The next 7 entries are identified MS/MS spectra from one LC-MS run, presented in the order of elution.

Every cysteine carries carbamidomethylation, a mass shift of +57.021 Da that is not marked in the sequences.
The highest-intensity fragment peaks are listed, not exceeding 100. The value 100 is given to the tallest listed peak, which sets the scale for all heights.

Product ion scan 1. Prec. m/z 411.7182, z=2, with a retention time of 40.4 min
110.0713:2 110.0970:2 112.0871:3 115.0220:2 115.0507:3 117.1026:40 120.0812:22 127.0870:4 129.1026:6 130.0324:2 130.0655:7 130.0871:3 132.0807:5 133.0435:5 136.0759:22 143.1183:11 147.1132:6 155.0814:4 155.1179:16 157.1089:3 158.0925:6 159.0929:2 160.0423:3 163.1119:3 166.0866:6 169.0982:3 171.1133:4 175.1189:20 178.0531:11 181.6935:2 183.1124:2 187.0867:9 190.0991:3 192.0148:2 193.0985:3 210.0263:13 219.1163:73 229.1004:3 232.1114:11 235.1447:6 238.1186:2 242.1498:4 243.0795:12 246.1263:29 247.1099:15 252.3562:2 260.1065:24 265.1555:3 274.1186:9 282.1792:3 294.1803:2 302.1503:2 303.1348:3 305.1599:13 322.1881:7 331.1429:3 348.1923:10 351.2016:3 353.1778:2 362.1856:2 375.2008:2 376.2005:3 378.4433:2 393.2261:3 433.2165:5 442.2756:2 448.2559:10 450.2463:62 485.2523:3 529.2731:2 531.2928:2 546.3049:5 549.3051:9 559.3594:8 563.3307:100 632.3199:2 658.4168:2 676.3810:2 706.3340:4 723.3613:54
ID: VCLGAFR (prob. 99%)
Precursor error: +0.1 ppm; Cleavages seen: 6 of 6; Residues the ladder does not order: none
Peak identities: y1 (175.12) | y2 (322.19) | y3 (393.23) | y4 (450.25) | y5 (563.33) | y6 (723.36) | y6 2+ (362.19) | b2 (260.11) | y1-H2O (157.11) | y1-NH3 (158.09) | y2-NH3 (305.16) | y3-NH3 (376.20) | y4-NH3 (433.22) | y5-NH3 (546.30) | y6-NH3 (706.33) | a2 (232.11) | internal LG-CO (143.12) | internal LG (171.11) | internal LGA (242.15) | internal CLG (331.14) | immonium R-NH3 (112.09) | immonium F (120.08) | immonium C(cam) (133.04)

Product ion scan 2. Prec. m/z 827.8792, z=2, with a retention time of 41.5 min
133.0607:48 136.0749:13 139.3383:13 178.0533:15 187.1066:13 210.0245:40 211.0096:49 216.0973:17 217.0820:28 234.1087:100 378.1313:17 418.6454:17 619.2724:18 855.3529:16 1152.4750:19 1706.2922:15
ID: TEM[+15.9949]LQETTSDVAVTN (prob. 90%)
Precursor error: +2.1 ppm; Cleavages seen: 5 of 14; Residues the ladder does not order: T1-M3, L4-Q5, E6-D10, V11-V13
Peak identities: y1 (133.06) | y2 (234.11) | b3 (378.13) | b5 (619.27) | b10 (1152.48) | y2-H2O (216.10) | y2-NH3 (217.08)

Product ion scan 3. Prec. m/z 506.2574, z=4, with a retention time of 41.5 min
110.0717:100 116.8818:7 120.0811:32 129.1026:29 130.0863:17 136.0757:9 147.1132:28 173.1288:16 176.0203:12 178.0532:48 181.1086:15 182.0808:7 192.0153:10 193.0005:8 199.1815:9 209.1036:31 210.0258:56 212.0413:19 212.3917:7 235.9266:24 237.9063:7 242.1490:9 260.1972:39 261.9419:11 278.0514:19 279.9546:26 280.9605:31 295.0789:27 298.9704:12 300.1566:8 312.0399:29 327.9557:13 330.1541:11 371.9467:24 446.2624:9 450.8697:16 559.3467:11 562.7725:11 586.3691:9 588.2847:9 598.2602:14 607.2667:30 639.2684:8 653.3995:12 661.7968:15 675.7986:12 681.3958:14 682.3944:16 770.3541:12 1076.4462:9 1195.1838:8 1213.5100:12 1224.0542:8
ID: HATVDDDRATMHLLADLK (prob. 90%)
Precursor error: +0.2 ppm; Cleavages seen: 8 of 17; Residues the ladder does not order: H1-A2, T3-D6, D7-M11, A15-D16
Peak identities: y1 (147.11) | y2 (260.20) | y4 (446.26) | y5 (559.35) | b2 (209.10) | b6 (639.27) | b11 2+ (607.27) | b12 2+ (675.80) | b12 3+ (450.87) | b16 3+ (588.28) | y1-H2O (129.10) | y1-NH3 (130.09) | b11-H2O 2+ (598.26) | a2 (181.11) | internal LAD (300.16) | immonium H (110.07)

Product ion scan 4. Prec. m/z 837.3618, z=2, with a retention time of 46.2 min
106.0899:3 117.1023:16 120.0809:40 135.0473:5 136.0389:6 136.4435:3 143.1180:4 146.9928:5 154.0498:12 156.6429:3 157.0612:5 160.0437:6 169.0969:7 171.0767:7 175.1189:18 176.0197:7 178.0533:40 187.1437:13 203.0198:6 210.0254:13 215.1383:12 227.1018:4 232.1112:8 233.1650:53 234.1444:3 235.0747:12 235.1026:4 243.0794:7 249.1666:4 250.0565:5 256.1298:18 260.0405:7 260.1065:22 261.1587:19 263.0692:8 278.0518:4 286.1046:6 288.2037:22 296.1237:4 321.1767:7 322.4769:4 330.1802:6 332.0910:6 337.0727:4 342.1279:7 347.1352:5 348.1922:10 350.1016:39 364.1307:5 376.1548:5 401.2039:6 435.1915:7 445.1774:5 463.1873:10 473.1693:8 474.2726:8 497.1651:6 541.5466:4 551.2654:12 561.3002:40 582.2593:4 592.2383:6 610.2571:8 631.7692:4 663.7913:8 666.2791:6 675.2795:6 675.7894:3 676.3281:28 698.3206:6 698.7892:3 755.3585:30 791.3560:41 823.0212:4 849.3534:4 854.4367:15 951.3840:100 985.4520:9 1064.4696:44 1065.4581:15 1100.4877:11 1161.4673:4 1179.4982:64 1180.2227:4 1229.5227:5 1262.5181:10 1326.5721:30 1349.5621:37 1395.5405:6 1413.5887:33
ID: LFSM[+15.9949]DLCDDSGEIR (prob. 99%)
Precursor error: +1.1 ppm; Cleavages seen: 11 of 13; Residues the ladder does not order: L1-F2, G11-E12
Peak identities: y1 (175.12) | y2 (288.20) | y4 (474.27) | y5 (561.30) | y6 (676.33) | y7 (791.36) | y8 (951.38) | y9 (1064.47) | y10 (1179.50) | b2 (261.16) | b3 (348.19) | b5 (610.26) | y12-CH4SO (1349.56) | b3-H2O (330.18) | a2 (233.17) | a5 (582.26) | internal SM[+15.9949] (235.07) | internal M[+15.9949]D (263.07) | internal SM[+15.9949]D-H2O (332.09) | internal SM[+15.9949]D (350.10) | internal M[+15.9949]DL (376.15) | internal SM[+15.9949]DL (463.19) | immonium F (120.08)

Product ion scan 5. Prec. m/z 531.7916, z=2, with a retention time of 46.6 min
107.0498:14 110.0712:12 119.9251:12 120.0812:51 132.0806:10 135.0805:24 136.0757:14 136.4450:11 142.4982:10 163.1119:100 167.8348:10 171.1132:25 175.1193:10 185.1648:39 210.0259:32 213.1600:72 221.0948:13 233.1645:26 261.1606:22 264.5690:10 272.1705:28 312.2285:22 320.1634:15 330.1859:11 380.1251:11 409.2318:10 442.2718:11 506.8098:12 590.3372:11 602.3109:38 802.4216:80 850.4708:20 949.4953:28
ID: IFSICAVPR (prob. 99%)
Precursor error: -0.5 ppm; Cleavages seen: 6 of 8; Residues the ladder does not order: S3-I4, A6-V7
Peak identities: y1 (175.12) | y2 (272.17) | y4 (442.27) | y5 (602.31) | y7 (802.42) | y8 (949.50) | b2 (261.16) | b3-H2O (330.19) | a2 (233.16) | immonium F (120.08)

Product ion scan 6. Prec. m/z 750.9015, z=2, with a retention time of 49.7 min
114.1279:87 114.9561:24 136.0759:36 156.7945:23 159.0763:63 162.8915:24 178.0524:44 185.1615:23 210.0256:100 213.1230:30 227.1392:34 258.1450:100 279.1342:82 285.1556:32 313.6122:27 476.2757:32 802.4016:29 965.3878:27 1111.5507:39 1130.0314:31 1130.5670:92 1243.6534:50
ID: SAVLGTAVYYTIDK (prob. 90%)
Precursor error: +0.9 ppm; Cleavages seen: 5 of 13; Residues the ladder does not order: S1-A2, G5-V8, T11-K14
Peak identities: y4 (476.28) | y6 (802.40) | y10 (1130.57) | y11 (1243.65) | b2 (159.08) | b3 (258.15) | immonium Y (136.08)

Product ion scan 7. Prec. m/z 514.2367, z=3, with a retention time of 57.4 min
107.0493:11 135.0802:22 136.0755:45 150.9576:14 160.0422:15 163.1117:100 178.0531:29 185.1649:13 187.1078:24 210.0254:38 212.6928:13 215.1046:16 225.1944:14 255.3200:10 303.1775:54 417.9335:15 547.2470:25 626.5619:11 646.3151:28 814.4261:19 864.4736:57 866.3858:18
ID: DVESMLGYVEDQR (prob. 90%)
Precursor error: +0.5 ppm; Cleavages seen: 4 of 12; Residues the ladder does not order: D1-V2, E3-Y8, E10-D11, Q12-R13
Peak identities: y2 (303.18) | y4 (547.25) | y5 (646.32) | b2 (215.10) | a2 (187.11) | immonium Y (136.08)

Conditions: Protein cleavage by trypsin. Note that the data were acquired on Q Exactive with HCD fragmentation.